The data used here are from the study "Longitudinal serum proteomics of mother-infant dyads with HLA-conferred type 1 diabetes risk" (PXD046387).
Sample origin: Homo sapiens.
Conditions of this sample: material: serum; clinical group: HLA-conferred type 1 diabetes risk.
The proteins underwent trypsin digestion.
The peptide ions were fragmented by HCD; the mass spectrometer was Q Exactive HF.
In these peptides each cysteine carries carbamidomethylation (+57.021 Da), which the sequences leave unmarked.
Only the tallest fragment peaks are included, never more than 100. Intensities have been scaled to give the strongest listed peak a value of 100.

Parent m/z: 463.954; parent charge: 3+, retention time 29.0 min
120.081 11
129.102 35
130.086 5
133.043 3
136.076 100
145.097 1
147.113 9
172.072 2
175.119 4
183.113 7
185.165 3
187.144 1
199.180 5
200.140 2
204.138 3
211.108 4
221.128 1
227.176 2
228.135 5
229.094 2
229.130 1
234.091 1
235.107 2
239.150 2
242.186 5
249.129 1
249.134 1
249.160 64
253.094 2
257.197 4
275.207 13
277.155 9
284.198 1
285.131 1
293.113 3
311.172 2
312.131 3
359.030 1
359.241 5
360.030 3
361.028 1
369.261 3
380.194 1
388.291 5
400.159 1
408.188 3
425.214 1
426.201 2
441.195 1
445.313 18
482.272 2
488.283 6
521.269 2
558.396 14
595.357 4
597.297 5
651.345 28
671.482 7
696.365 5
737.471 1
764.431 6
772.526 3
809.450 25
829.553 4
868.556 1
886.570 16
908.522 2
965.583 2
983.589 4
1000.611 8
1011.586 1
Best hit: YILNGGTLLGLKK
Reliability: very strong
Modified residues: none; Elemental formula: C65H112N16O17; Calculated monoisotopic mass: 1388.8391 Da; Explained intensity: 66%; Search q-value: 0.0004; Source protein: Alpha-2-macroglobulin (A2M, P01023); Location: 480-492; Organism: Homo sapiens; Neutral mass: 1388.840 Da; Peptide ends: one end was not made by the enzyme
Peak labels: y_1-H2O 129.102; y_1-NH3 130.086; imm. Y 136.076; y_1 147.113; NG internal 172.072; IL-CO internal 199.180; LN-CO internal 200.140; IL internal 227.176; LN internal 228.135; NGG internal 229.094; LK internal 242.186; a_2 249.160; y_2-H2O 257.197; y_2 275.207; b_2 277.155; LLG internal 284.198; y_3 388.291; y_4 445.313; y_5 558.396; y_6 671.482; y_7 772.526; y_8 829.553; y_9-H2O 868.556; y_9 886.570; y_10-NH3 983.589; y_10 1000.611